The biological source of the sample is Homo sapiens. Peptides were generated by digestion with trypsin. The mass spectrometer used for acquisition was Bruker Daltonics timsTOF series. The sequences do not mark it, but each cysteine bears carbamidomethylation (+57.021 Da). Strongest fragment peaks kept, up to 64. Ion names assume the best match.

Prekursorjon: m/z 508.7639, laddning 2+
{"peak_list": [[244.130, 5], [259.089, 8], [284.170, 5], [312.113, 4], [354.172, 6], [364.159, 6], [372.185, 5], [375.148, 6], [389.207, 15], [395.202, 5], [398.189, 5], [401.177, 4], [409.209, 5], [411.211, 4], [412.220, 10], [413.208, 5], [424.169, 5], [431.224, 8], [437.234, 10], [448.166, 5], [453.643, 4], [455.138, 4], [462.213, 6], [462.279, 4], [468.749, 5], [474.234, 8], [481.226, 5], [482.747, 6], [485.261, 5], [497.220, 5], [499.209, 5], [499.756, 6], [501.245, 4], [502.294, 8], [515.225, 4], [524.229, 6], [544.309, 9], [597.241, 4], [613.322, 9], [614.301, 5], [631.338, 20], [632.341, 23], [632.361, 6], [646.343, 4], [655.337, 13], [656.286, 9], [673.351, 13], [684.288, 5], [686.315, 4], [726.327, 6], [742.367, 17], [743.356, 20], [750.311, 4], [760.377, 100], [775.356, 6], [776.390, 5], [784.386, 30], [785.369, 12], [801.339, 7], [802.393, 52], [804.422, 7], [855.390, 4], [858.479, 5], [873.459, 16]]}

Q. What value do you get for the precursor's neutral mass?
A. In daltons, 1015.513, from (m/z − 1.00728) × 2.

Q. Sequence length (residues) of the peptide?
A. Residue count: 8.

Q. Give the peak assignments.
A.
389.207 y3 +QNK
502.294 y4 +L
631.338 y5 +E
760.377 y6 +E
873.459 y7 +I
437.234 y7++
515.225 b4
244.130 y2-NH3
372.185 y3-NH3
485.261 y4-NH3
613.322 y5-H2O
614.301 y5-NH3
742.367 y6-H2O
743.356 y6-NH3
497.220 b4-H2O
499.756 parent-H2O++

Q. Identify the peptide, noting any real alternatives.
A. [Acetyl]-TIEELQNK
Estimated probability: 85%

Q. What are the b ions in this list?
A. b4.

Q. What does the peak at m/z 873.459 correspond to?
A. The ion at m/z 873.459 is y7, corresponding to the last 7 residues (IEELQNK), charge 1+.